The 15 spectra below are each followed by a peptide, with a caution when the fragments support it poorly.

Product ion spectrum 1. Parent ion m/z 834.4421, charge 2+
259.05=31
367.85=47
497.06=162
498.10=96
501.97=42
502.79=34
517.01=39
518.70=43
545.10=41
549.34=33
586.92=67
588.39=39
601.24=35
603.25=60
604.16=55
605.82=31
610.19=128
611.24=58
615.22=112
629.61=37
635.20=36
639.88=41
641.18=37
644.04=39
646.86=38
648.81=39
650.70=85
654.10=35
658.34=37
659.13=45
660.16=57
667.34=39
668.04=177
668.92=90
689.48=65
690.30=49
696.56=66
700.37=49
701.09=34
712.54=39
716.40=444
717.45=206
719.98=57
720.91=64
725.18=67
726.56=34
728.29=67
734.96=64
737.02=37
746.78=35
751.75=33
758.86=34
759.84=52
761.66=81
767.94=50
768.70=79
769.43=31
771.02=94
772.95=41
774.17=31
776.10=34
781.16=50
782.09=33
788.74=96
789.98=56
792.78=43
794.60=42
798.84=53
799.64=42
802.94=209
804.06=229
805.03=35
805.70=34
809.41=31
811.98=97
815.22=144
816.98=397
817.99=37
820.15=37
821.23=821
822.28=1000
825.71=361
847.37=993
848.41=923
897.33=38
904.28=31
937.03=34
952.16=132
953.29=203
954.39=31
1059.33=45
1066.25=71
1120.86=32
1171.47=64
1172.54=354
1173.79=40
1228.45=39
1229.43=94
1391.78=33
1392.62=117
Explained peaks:
m/z 259.05: y_3-H2O+
m/z 497.06: y_5+
m/z 603.25: b_3+
m/z 610.19: y_6+
m/z 611.24: y_6+ 13C
m/z 716.40: b_4+
m/z 717.45: b_4+ 13C
m/z 821.23: y_8+
m/z 825.71: precursor-H2O++
m/z 847.37: b_5+
m/z 952.16: y_9+
m/z 1171.47: b_8+
m/z 1391.78: b_10+
Call: (tmtpro)-GQILMPNIGYGSN (confidence 98%)

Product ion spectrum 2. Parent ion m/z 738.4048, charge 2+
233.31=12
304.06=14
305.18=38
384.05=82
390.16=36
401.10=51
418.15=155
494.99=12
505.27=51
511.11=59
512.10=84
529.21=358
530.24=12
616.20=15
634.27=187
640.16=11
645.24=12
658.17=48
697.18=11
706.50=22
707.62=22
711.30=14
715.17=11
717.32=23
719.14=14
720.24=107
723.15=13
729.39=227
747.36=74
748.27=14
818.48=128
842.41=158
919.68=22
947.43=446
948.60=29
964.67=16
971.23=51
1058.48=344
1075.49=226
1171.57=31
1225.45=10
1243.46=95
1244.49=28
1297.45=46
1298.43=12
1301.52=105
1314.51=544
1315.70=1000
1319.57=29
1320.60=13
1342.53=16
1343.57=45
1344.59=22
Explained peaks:
m/z 304.06: y_2+
m/z 384.05: y_3-NH3+
m/z 390.16: a_1+
m/z 401.10: y_3+
m/z 418.15: b_1+
m/z 505.27: b_2+
m/z 511.11: y_4-H2O+
m/z 512.10: y_4-NH3+
m/z 529.21: y_4+
m/z 530.24: y_4+ 13C
m/z 634.27: b_3+
m/z 658.17: y_5+
m/z 711.30: y_6-H2O+
m/z 747.36: b_4+
m/z 748.27: b_4+ 13C
m/z 818.48: b_5+
m/z 842.41: y_7+
m/z 947.43: b_6+
m/z 948.60: b_6+ 13C
m/z 971.23: y_8+
m/z 1058.48: y_9+
m/z 1075.49: b_7+
m/z 1301.52: b_9+
Call: (tmtpro)-LSELAEQPER (confidence 99%)

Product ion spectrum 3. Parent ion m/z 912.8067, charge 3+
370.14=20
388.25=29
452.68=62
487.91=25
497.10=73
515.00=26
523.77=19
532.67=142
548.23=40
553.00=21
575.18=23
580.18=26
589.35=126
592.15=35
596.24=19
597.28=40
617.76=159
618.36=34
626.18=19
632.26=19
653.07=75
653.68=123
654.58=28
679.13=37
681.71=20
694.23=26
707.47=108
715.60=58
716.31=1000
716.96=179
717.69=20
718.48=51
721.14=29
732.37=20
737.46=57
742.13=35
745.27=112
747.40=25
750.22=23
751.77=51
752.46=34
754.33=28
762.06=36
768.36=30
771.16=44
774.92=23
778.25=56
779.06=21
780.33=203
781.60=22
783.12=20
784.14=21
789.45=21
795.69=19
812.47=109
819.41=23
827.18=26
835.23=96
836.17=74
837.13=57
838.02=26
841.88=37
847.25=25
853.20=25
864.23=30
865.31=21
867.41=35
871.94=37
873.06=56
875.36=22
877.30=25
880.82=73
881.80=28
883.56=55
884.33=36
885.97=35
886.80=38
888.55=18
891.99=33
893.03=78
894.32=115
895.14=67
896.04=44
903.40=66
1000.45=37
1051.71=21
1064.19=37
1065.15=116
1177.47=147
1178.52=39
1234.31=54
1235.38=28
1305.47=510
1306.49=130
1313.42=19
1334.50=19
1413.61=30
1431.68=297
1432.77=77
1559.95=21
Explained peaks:
m/z 532.67: b_7++
m/z 589.35: b_8++
m/z 617.76: b_9++
m/z 653.68: b_10++
m/z 707.47: y_11-H2O++
m/z 716.31: y_11++
m/z 751.77: y_12++
m/z 778.25: y_4+
m/z 779.06: y_4+ 13C
m/z 780.33: y_13++
m/z 835.23: y_5+
m/z 894.32: a_5+
m/z 1065.15: y_7+
m/z 1177.47: b_8+
m/z 1178.52: b_8+ 13C
m/z 1234.31: b_9+
m/z 1235.38: b_9+ 13C
m/z 1305.47: b_10+
m/z 1306.49: b_10+ 13C
m/z 1334.50: y_10+
m/z 1431.68: y_11+
m/z 1432.77: y_11+ 13C
Call: (tmtpro)-EEETEAAIGAPPTATEGPETK(tmtpro) (confidence 90%)

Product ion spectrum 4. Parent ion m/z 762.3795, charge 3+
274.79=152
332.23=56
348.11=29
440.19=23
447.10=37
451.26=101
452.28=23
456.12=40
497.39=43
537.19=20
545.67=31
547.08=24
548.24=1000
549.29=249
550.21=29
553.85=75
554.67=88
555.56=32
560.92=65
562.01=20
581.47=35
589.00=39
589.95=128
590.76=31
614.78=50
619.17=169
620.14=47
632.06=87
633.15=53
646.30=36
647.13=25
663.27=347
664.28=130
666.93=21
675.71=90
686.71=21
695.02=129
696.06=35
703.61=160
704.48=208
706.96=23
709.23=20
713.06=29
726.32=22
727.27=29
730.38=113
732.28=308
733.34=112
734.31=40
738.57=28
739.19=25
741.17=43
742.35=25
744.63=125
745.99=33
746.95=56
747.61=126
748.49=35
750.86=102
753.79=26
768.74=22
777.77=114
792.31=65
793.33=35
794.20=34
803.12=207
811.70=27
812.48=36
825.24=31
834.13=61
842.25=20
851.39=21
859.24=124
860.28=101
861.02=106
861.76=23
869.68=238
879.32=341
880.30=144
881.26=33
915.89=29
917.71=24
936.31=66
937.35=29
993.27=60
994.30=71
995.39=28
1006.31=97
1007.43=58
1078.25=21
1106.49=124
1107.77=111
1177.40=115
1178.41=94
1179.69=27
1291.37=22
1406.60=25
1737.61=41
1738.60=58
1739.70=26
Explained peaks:
m/z 274.79: y_2++
m/z 332.23: y_3++
m/z 451.26: y_1+
m/z 452.28: y_1+ 13C
m/z 456.12: b_1+
m/z 548.24: y_2+
m/z 549.29: y_2+ 13C
m/z 553.85: b_7++
m/z 554.67: y_7++
m/z 619.17: b_2+
m/z 620.14: b_2+ 13C
m/z 663.27: y_3+
m/z 664.28: y_3+ 13C
m/z 675.71: y_10++
m/z 703.61: y_11++ or b_10++
m/z 732.28: b_3+
m/z 733.34: b_3+ 13C
m/z 747.61: b_11++
m/z 777.77: y_12++
m/z 792.31: y_4+
m/z 793.33: y_4+ 13C
m/z 869.68: b_13++
m/z 879.32: b_4+ or y_5+
m/z 936.31: b_5+
m/z 937.35: b_5+ 13C
m/z 993.27: b_6+
m/z 994.30: y_6+
m/z 995.39: y_6+ 13C
m/z 1106.49: b_7+
m/z 1177.40: b_8+
m/z 1178.41: b_8+ 13C
m/z 1737.61: b_13+
Call: (tmtpro)-C(triox)YLFGGLANDSEDPK(tmtpro) (confidence 90%)

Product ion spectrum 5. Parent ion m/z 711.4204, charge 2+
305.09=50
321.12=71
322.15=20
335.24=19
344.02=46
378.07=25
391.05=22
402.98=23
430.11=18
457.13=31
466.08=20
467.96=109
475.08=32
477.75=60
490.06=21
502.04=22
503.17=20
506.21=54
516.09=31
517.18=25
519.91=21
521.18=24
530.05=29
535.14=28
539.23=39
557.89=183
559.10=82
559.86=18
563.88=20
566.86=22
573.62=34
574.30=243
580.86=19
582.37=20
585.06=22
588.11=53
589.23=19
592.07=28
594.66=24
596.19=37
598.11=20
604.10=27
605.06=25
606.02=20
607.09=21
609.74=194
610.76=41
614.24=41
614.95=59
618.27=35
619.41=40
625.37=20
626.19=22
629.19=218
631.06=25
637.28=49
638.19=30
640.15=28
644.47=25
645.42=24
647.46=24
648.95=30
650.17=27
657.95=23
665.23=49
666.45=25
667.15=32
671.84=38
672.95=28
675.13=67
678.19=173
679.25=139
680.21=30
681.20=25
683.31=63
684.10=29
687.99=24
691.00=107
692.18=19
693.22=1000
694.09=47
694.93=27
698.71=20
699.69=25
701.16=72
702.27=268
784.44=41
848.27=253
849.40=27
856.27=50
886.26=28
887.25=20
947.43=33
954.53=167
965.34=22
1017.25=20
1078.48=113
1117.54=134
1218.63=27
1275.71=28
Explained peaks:
m/z 305.09: y_3+
m/z 457.13: b_2-H2O+
m/z 467.96: y_4+
m/z 574.30: b_3+
m/z 702.27: precursor-H2O++
m/z 784.44: b_5+
m/z 848.27: y_8+
m/z 849.40: y_8+ 13C
m/z 947.43: y_9+
m/z 954.53: b_7+
m/z 1117.54: b_8+
m/z 1218.63: b_9+
m/z 1275.71: b_10+
Call: (tmtpro)-AVVPLGLYTGQ (confidence 99%)

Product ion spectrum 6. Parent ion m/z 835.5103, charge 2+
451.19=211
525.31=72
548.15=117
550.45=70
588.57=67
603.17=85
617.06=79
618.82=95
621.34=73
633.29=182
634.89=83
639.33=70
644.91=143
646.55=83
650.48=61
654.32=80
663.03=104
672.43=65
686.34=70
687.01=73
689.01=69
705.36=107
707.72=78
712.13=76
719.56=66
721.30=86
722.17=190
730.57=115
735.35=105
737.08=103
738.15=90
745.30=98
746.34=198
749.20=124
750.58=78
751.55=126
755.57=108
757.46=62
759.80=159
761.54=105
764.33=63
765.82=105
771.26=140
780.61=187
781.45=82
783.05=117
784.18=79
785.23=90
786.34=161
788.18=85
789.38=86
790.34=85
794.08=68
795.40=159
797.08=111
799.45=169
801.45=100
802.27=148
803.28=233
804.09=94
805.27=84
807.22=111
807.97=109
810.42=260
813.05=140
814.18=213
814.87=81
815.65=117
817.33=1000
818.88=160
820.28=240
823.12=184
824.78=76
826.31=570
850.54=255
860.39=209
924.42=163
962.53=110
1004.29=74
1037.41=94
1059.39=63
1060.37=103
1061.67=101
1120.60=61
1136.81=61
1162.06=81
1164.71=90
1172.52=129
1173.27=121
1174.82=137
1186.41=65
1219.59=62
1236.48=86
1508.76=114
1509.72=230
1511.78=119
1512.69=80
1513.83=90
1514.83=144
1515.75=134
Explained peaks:
m/z 451.19: y_1+
m/z 550.45: y_2+
m/z 633.29: b_4+
m/z 746.34: b_5+
m/z 810.42: y_4+
m/z 826.31: precursor-H2O++
m/z 860.39: b_6+
m/z 924.42: y_5+
m/z 1037.41: y_6+
m/z 1120.60: b_8+
m/z 1219.59: b_9+
Call: (tmtpro)-AASVLNPYVK(tmtpro) (confidence 75%)

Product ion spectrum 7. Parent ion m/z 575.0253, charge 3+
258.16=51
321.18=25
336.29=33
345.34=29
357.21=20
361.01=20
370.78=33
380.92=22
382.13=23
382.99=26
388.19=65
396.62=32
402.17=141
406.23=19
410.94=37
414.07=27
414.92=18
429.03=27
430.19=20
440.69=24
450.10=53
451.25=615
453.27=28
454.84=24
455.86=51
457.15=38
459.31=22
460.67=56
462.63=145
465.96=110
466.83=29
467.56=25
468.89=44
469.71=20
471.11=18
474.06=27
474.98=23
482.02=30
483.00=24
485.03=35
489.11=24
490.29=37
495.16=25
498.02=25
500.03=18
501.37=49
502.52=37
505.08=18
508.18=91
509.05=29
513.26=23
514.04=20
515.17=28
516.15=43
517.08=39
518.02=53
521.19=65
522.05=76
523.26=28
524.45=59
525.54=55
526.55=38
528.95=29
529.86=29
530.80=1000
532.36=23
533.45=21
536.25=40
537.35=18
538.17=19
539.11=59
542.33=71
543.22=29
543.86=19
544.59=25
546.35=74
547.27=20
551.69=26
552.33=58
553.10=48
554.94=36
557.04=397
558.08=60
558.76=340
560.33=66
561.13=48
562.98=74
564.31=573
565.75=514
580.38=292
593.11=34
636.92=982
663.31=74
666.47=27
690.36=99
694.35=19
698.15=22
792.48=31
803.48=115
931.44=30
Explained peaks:
m/z 402.17: b_5++
m/z 451.25: y_1+
m/z 465.96: b_6++
m/z 490.29: a_2+
m/z 508.18: y_6-H2O++
m/z 530.80: b_7++
m/z 564.31: y_2+
m/z 580.38: b_8++
m/z 636.92: b_9++
m/z 690.36: b_4+
m/z 792.48: y_4+
m/z 803.48: b_5+
m/z 931.44: b_6+
Call: (tmtpro)-VNTALQEVLK(tmtpro) (confidence 99%)

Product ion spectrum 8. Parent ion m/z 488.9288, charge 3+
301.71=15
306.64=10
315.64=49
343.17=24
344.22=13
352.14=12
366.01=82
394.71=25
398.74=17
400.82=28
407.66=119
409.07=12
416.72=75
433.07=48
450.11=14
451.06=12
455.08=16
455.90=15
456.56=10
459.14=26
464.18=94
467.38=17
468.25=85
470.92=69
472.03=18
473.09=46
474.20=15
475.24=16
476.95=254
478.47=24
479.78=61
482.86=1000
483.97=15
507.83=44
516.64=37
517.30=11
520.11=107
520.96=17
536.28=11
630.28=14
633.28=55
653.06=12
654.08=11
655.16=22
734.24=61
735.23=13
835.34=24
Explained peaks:
m/z 315.64: b_3++
m/z 366.01: b_4++
m/z 407.66: b_5-H2O++
m/z 416.72: b_5++
m/z 433.07: y_5+
m/z 464.18: b_6-H2O++
m/z 473.09: b_6++
m/z 482.86: precursor-H2O+++
m/z 507.83: b_7-H2O++
m/z 516.64: b_7++
m/z 520.11: y_6+
m/z 520.96: y_6+ 13C
m/z 633.28: y_7+
m/z 734.24: y_8+
m/z 735.23: y_8+ 13C
m/z 835.34: y_9+
Call: (tmtpro)-TSHTTISGGGSR (confidence 55%)

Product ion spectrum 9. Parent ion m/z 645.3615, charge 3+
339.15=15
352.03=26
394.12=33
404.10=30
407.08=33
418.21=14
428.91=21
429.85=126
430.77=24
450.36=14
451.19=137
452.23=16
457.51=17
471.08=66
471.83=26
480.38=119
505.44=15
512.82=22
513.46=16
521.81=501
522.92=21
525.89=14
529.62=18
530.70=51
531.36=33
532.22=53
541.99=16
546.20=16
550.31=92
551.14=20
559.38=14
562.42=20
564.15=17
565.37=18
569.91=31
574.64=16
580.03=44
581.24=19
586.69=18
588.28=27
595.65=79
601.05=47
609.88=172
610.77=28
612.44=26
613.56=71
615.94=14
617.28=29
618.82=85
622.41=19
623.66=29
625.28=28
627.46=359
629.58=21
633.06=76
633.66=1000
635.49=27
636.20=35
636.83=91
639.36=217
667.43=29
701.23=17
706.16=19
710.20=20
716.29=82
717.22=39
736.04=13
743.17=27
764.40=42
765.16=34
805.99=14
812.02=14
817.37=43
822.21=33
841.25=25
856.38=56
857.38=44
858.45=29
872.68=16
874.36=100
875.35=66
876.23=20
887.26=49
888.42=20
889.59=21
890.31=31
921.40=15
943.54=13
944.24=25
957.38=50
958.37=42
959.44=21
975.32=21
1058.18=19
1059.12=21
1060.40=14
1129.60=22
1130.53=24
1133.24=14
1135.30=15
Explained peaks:
m/z 407.08: y_3+
m/z 521.81: b_8-H2O++
m/z 550.31: b_9-H2O++
m/z 562.42: b_3+
m/z 609.88: b_10++
m/z 639.36: precursor-H2O+++
m/z 716.29: y_6+
m/z 717.22: y_6+ 13C
m/z 817.37: y_7+
m/z 874.36: y_8+
m/z 875.35: y_8+ 13C
Call: (tmtpro)-VTGPQATTGTPLVTMR (confidence 99%)

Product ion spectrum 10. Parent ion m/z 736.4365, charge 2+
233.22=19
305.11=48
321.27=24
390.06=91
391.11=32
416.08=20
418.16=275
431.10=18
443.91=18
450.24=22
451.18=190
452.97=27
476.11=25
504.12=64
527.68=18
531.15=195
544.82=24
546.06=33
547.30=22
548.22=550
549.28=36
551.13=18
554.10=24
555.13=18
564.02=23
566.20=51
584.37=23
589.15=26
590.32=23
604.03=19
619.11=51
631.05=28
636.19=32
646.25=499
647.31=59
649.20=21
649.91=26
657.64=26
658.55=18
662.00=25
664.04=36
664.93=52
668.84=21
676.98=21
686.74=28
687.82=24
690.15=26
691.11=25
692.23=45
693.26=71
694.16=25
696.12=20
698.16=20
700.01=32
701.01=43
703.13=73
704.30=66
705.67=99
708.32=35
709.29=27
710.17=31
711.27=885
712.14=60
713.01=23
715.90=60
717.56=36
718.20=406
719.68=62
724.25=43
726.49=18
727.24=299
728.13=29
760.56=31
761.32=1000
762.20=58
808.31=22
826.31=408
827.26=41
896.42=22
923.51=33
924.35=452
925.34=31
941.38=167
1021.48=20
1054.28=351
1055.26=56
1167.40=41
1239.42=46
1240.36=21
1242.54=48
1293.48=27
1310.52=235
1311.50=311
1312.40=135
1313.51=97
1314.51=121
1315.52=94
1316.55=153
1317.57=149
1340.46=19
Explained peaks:
m/z 390.06: a_1+
m/z 418.16: b_1+
m/z 451.18: y_1+
m/z 531.15: b_2+
m/z 548.22: y_2+
m/z 549.28: y_2+ 13C
m/z 646.25: b_3+
m/z 647.31: b_3+ 13C
m/z 693.26: y_3-H2O+
m/z 694.16: y_3-H2O+ 13C
m/z 711.27: y_3+
m/z 712.14: y_3+ 13C
m/z 727.24: precursor-H2O++
m/z 761.32: b_4+
m/z 762.20: b_4+ 13C
m/z 808.31: y_4-H2O+
m/z 826.31: y_4+
m/z 827.26: y_4+ 13C
m/z 896.42: a_5+
m/z 924.35: b_5+
m/z 925.34: b_5+ 13C
m/z 941.38: y_5+
m/z 1021.48: b_6+
m/z 1054.28: y_6+
m/z 1055.26: y_6+ 13C
Call: (tmtpro)-LLDDYPK(tmtpro) (confidence 99%)

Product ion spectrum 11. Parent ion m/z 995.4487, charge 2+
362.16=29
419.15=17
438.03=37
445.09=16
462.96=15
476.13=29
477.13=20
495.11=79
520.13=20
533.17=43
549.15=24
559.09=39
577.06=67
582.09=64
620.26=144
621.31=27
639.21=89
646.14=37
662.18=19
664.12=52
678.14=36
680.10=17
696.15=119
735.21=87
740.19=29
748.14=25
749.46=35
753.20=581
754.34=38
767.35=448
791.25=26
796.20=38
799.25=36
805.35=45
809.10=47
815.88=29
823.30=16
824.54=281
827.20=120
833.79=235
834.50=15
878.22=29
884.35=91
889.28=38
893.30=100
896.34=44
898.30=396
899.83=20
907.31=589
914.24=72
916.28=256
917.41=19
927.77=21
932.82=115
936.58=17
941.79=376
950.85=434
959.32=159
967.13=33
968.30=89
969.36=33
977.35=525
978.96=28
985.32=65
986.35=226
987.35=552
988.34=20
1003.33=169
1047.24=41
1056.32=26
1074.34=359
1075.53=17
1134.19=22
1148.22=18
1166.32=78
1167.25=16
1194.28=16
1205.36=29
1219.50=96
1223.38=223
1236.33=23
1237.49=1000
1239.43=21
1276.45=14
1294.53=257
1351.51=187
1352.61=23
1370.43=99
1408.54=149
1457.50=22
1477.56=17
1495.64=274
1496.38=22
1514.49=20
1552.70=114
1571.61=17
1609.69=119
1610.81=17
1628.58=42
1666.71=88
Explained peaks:
m/z 362.16: b_1+
m/z 419.15: b_2+
m/z 438.03: y_5+
m/z 476.13: b_3+
m/z 495.11: y_6+
m/z 533.17: b_4+
m/z 582.09: y_7+
m/z 620.26: b_5+
m/z 621.31: b_5+ 13C
m/z 639.21: y_8+
m/z 678.14: y_9-H2O+
m/z 696.15: y_9+
m/z 735.21: y_10-H2O+
m/z 753.20: y_10+
m/z 754.34: y_10+ 13C
m/z 767.35: b_6+
m/z 916.28: y_11+
m/z 917.41: y_11+ 13C
m/z 959.32: a_8+
m/z 985.32: y_12-H2O+
m/z 986.35: precursor-H2O++
m/z 987.35: b_8+
m/z 988.34: b_8+ 13C
m/z 1003.33: y_12+
m/z 1074.34: b_9+
m/z 1075.53: b_9+ 13C
m/z 1166.32: y_13+
m/z 1167.25: y_13+ 13C
m/z 1205.36: y_14-H2O+
m/z 1219.50: b_10-H2O+
m/z 1223.38: y_14+
m/z 1237.49: b_10+
m/z 1294.53: b_11+
m/z 1351.51: b_12+
m/z 1370.43: y_15+
m/z 1408.54: b_13+
m/z 1457.50: y_16+
m/z 1477.56: b_14-H2O+
m/z 1495.64: b_14+
m/z 1514.49: y_17+
m/z 1552.70: b_15+
m/z 1609.69: b_16+
m/z 1610.81: b_16+ 13C
m/z 1628.58: y_19+
m/z 1666.71: b_17+
Call: (tmtpro)-GGGGSFGYSYGGGSGGGFSA (confidence 99%)

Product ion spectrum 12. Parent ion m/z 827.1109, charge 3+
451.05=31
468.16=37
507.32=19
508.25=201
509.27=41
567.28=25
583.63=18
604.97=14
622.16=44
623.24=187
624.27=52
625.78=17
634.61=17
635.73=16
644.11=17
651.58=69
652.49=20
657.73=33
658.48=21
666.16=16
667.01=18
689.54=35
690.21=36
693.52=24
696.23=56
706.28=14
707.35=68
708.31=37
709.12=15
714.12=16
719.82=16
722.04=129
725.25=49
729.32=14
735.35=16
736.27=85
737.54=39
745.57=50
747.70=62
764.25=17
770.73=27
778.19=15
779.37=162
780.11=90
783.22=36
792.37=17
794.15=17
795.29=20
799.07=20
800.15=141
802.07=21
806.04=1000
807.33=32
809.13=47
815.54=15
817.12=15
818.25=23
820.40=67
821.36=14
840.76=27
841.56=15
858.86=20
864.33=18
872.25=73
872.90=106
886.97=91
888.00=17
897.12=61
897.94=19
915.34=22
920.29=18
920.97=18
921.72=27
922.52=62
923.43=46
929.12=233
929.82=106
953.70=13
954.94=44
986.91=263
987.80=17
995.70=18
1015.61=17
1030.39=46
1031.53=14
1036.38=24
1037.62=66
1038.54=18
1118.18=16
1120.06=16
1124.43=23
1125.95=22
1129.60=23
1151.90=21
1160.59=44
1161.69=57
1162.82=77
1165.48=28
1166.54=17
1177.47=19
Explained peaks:
m/z 508.25: y_2+
m/z 509.27: y_2+ 13C
m/z 623.24: y_3+
m/z 624.27: y_3+ 13C
m/z 707.35: b_4+
m/z 708.31: b_4+ 13C
m/z 722.04: b_10++
m/z 725.25: y_9++
m/z 736.27: y_4+
m/z 779.37: b_11++
m/z 820.40: b_5+
m/z 821.36: b_5+ 13C
m/z 872.90: b_12++
m/z 886.97: y_12++
m/z 922.52: y_5+
m/z 923.43: y_5+ 13C
m/z 929.12: b_13++
m/z 986.91: b_14++
m/z 1037.62: y_6+
m/z 1038.54: y_6+ 13C
m/z 1165.48: y_7+
m/z 1166.54: y_7+ 13C
Call: (tmtpro)-SVSELPIM(ox)HQDWLN(deam)GK(tmtpro) (confidence 98%)

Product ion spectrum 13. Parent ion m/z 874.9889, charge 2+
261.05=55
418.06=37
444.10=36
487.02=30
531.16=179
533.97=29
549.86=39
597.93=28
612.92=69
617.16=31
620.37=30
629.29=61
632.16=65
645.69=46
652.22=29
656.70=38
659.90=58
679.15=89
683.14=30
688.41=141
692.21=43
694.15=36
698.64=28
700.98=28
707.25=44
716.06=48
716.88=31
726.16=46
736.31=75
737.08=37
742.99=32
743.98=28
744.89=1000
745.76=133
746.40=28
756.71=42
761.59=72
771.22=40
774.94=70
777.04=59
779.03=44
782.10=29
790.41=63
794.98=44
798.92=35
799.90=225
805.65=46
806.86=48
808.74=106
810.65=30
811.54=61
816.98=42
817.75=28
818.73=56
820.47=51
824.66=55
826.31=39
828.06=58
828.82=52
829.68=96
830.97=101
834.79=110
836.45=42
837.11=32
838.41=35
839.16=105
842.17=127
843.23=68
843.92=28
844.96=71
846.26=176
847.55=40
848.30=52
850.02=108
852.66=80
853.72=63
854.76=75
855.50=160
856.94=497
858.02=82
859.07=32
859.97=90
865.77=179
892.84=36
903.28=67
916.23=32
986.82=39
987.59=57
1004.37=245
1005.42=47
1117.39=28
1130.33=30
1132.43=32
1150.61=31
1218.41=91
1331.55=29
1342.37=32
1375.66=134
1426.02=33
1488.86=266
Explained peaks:
m/z 261.05: y_2+
m/z 418.06: b_1+
m/z 531.16: b_2+
m/z 617.16: y_5+
m/z 632.16: b_3+
m/z 744.89: y_6+
m/z 745.76: y_6+ 13C
m/z 846.26: y_7+
m/z 865.77: precursor-H2O++
m/z 1004.37: y_9+
m/z 1005.42: y_9+ 13C
m/z 1117.39: y_10+
m/z 1132.43: b_8+
m/z 1218.41: y_11+
m/z 1331.55: y_12+
m/z 1375.66: b_10+
m/z 1488.86: b_11+
Call: (tmtpro)-IITITGTQDQIQN (confidence 99%)

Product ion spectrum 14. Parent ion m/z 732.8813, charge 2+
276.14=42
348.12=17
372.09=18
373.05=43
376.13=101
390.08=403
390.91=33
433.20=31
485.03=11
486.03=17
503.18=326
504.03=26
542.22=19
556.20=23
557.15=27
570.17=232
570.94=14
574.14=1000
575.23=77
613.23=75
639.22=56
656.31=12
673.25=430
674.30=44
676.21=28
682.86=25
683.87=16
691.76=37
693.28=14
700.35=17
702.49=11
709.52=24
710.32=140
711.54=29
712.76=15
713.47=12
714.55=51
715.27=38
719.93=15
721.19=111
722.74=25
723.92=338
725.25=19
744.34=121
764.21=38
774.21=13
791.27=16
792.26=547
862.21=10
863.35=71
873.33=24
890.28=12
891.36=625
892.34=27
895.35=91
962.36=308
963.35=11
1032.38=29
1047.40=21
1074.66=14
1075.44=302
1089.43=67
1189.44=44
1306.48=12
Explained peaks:
m/z 276.14: y_2+
m/z 373.05: y_3-NH3+
m/z 376.13: b_1+
m/z 390.08: y_3+
m/z 390.91: y_3+ 13C
m/z 433.20: b_2+
m/z 503.18: y_4+
m/z 504.03: y_4+ 13C
m/z 556.20: y_5-H2O+
m/z 557.15: y_5-NH3+
m/z 570.17: b_3+
m/z 574.14: y_5+
m/z 575.23: y_5+ 13C
m/z 673.25: y_6+
m/z 674.30: y_6+ 13C
m/z 721.19: b_4+
m/z 723.92: precursor-H2O++
m/z 744.34: y_7+
m/z 764.21: a_5+
m/z 774.21: b_5-H2O+
m/z 792.26: b_5+
m/z 863.35: a_6+
m/z 873.33: b_6-H2O+
m/z 891.36: b_6+
m/z 892.34: b_6+ 13C
m/z 895.35: y_8+
m/z 962.36: b_7+
m/z 963.35: b_7+ 13C
m/z 1032.38: y_9+
m/z 1047.40: a_8+
m/z 1075.44: b_8+
m/z 1089.43: y_10+
m/z 1189.44: b_9+
Call: (tmtpro)-AGHC(triox)AVAINTR (confidence 85%)

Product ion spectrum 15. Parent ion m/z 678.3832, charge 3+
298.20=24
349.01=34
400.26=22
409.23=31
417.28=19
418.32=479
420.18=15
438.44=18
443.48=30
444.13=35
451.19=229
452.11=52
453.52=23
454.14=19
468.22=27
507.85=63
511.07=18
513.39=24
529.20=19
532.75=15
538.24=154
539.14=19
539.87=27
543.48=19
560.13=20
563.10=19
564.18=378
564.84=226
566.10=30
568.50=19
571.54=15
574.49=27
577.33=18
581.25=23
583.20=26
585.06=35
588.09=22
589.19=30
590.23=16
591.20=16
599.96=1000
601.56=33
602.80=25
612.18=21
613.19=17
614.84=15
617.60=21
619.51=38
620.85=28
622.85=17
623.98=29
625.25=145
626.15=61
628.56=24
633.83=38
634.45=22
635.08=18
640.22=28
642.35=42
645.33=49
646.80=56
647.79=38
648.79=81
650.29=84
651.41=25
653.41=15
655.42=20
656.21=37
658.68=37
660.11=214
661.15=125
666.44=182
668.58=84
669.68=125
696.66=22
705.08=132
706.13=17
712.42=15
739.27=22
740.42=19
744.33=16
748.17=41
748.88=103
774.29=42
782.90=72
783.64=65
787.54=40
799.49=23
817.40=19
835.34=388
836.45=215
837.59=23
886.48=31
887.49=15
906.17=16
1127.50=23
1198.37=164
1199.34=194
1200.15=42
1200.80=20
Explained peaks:
m/z 418.32: y_5++
m/z 444.13: a_1+
m/z 451.19: y_1+
m/z 452.11: y_1+ 13C
m/z 538.24: y_2+
m/z 539.14: y_2+ 13C
m/z 564.18: b_7++
m/z 599.96: b_8++
m/z 612.18: a_3+
m/z 625.25: y_3+
m/z 626.15: y_3+ 13C
m/z 640.22: b_3+
m/z 648.79: b_9++
m/z 705.08: b_10++
m/z 748.88: b_11++
m/z 835.34: y_5+
m/z 836.45: y_5+ 13C
m/z 1127.50: b_7+
m/z 1198.37: b_8+
Call: (tmtpro)-S(ph)PAFVQLAPLSSK(tmtpro) (confidence 80%)

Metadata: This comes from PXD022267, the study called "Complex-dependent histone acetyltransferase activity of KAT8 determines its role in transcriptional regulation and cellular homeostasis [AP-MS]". Sample origin: Homo sapiens. Sample conditions: strain: THP-1; material: cells, anti-FLAG immunoprecipitate; treatment: anti-FLAG pull-down; mixed bait: parental, FLAG-KANSL2, FLAG-KANSL3, FLAG-KAT8. Proteolysis: trypsin. Tandem mass spectra were obtained on Orbitrap Fusion Lumos by means of CID fragmentation. The fragment scans are low resolution (about ±0.5 m/z).